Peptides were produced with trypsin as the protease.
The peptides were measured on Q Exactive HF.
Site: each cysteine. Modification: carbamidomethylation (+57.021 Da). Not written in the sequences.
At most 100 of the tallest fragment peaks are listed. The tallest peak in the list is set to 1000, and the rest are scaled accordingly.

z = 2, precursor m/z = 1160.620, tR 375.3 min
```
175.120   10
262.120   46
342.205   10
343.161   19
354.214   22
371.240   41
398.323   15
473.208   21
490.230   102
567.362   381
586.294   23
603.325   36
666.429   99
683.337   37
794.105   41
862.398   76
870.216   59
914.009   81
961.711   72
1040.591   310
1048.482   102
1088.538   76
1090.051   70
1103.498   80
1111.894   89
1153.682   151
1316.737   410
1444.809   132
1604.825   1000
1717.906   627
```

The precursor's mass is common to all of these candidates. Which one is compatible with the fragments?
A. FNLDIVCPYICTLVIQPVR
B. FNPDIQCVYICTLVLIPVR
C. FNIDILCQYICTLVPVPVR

Pick C, FNIDILCQYICTLVPVPVR.

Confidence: 0.99
Fragment assignments:
m/z 175.120: y1
m/z 262.120: b2
m/z 342.205: internal IDI
m/z 343.161: internal NID
m/z 354.214: y3-NH3
m/z 371.240: y3
m/z 473.208: b4-NH3
m/z 490.230: b4
m/z 567.362: y5
m/z 586.294: b5-NH3
m/z 603.325: b5
m/z 666.429: y6
m/z 1040.591: y9
m/z 1153.682: y10
m/z 1316.737: y11
m/z 1444.809: y12
m/z 1604.825: y13
m/z 1717.906: y14